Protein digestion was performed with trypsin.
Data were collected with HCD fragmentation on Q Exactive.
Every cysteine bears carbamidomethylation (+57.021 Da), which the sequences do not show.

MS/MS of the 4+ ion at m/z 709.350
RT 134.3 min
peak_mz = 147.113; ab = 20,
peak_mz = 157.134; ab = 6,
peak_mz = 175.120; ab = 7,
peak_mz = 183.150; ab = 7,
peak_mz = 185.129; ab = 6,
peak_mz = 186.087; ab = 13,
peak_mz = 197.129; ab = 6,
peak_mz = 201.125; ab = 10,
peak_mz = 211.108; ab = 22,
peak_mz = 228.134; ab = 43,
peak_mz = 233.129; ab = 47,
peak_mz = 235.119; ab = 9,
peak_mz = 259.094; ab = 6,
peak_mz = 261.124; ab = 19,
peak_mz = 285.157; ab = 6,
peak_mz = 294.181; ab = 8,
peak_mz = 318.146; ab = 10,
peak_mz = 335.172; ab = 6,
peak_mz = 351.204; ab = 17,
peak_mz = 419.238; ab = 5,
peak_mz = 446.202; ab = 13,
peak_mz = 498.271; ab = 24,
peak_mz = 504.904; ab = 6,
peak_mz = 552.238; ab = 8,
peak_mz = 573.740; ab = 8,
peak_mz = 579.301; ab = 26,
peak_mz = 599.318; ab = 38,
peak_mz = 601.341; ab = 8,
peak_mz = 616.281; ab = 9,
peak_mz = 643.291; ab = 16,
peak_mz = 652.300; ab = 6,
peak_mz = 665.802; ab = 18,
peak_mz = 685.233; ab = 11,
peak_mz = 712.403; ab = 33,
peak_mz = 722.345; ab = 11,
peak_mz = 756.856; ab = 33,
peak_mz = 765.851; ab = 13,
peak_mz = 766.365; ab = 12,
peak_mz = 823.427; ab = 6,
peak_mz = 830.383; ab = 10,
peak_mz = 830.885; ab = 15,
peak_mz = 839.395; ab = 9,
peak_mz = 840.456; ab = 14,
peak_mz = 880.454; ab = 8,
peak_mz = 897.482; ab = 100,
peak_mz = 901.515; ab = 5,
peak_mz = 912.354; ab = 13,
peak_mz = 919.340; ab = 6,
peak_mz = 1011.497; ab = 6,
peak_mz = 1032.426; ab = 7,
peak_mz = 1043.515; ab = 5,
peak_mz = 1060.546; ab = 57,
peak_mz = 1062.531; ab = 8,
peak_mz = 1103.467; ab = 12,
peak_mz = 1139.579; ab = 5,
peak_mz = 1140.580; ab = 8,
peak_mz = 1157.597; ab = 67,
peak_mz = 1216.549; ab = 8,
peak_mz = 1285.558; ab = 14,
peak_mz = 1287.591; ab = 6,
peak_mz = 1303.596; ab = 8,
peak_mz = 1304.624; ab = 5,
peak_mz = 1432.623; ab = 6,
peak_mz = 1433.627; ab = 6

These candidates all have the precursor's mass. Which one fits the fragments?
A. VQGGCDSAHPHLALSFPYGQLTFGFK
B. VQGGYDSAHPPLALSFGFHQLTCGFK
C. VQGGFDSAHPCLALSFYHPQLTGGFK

VQGGCDSAHPHLALSFPYGQLTFGFK (A).

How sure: secure
Explained peaks:
ion	m/z
y(8)	897.482
y(10)	1157.597
y(9)	1060.546
PY-CO internal	233.129
b(2)	228.134
y(5)	599.318
y(6)	712.403
b(15)-H2O^2	756.856
y(10)^2	579.301
y(4)	498.271
b(2)-NH3	211.108
y(1)	147.113
PY internal	261.124
b(13)^2	665.802
y(3)	351.204
b(16)-NH3^2	830.885
y(7)	840.456
PYGQ internal	446.202
QG internal	186.087
b(9)	912.354
b(14)^2	722.345
LS internal	201.125
PYG internal	318.146
b(16)-H2O^2	830.383
HP internal	235.119
b(16)^2	839.395
b(11)^2	573.740
y(8)-NH3	880.454
y(10)-NH3	1140.580
y(2)	294.181
y(7)-NH3	823.427
LA internal	185.129
b(3)	285.157
LA-CO internal	157.134
y(10)-H2O	1139.579
PHLA internal	419.238
y(9)-NH3	1043.515